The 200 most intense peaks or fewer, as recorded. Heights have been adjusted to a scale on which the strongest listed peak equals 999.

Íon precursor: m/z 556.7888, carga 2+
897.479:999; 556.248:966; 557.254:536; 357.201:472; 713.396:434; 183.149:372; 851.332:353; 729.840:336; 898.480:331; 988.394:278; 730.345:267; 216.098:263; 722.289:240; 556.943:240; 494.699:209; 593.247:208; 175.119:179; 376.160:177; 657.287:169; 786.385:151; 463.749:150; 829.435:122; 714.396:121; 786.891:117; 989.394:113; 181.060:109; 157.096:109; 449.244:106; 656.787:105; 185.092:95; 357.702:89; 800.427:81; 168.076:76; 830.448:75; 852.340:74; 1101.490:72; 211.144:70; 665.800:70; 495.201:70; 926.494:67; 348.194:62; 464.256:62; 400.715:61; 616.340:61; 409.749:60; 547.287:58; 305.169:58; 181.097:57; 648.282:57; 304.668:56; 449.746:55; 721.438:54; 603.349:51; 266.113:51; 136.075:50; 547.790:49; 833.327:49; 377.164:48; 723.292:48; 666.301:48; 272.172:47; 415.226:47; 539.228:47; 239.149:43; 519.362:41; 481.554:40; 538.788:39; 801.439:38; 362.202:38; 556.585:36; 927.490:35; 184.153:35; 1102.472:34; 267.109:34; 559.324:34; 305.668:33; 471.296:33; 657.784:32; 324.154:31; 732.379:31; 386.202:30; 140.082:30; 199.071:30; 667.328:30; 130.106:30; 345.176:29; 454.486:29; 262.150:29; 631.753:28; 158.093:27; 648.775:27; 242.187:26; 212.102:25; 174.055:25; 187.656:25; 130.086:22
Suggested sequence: SQPSPGSTVPR, 99%
Calculated mass: 1111.5622 Da
Mass error: +0.8 ppm
Source protein: Fibronectin type III domain-containing protein 1 (Fndc1, A0A6I8MWX0)
Location: 953-963
Peak assignments: y1+ +R 175.119; y2+ +P 272.172; y5+ +STV 559.324; y6+ +G 616.340; y7+ +P 713.396; y7++ 357.201; y8+ +S 800.427; y8++ 400.715; y9+ +P 897.479; y9++ 449.244; b2+ +SQ 216.098; y1-NH3+ 158.093; y7-H2O++ 348.194; b2-NH3+ 199.071; int GSTV 345.176; y7++ isotope 357.702; y9++ isotope 449.746; y7+ isotope 714.396; y9+ isotope 898.480

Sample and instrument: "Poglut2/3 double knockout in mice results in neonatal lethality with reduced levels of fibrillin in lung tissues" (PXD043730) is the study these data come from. The origin of the sample is Mus musculus. The protease used was trypsin. Instrument and fragmentation method: Q Exactive, HCD.